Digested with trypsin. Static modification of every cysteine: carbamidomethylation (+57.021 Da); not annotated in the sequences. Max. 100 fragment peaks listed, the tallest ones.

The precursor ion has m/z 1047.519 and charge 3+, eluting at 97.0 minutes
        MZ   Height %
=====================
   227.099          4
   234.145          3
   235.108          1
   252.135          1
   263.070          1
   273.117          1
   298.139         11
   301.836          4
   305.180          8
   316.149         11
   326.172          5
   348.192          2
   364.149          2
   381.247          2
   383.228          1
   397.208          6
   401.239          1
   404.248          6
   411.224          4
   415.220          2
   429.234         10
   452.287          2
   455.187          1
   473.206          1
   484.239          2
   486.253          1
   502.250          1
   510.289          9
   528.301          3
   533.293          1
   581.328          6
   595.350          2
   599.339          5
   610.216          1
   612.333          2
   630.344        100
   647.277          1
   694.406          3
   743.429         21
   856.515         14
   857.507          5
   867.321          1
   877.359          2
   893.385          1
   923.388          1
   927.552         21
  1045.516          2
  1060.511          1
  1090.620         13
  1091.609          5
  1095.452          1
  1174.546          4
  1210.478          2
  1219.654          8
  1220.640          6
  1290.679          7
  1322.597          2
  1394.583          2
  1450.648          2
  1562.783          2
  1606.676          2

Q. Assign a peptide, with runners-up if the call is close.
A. ESVIVALDM[Oxidation]AEFEQSGQAEYALIPEVASK 0.99

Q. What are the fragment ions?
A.
- y2, 234.145
- y3, 305.180
- y4, 404.248
- y5, 533.293
- y6, 630.344
- y7, 743.429
- y8, 856.515
- y9, 927.552
- y10, 1090.620
- y11, 1219.654
- y12, 1290.679
- y15, 1562.783
- b3, 316.149
- b4, 429.234
- b5, 528.301
- b6, 599.339
- b10, 1045.516
- b11, 1174.546
- b13, 1450.648
- y6-H2O, 612.333
- b3-H2O, 298.139
- b4-H2O, 411.224
- b5-H2O, 510.289
- b6-H2O, 581.328
- b7-H2O, 694.406
- a4, 401.239
- int(YA), 235.108
- int(DM[Oxidation]), 263.070
- int(QSG), 273.117
- int(PEV), 326.172
- int(YAL), 348.192
- int(AEY), 364.149
- int(PEVA), 397.208
- int(PEVAS), 484.239

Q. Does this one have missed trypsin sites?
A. No, none.

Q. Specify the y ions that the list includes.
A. y2, y3, y4, y5, y6, y7, y8, y9, y10, y11, y12 and y15.

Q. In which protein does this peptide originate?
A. Deoxyhypusine hydroxylase (LIA1, A0A8S9A426), residues 294 to 322.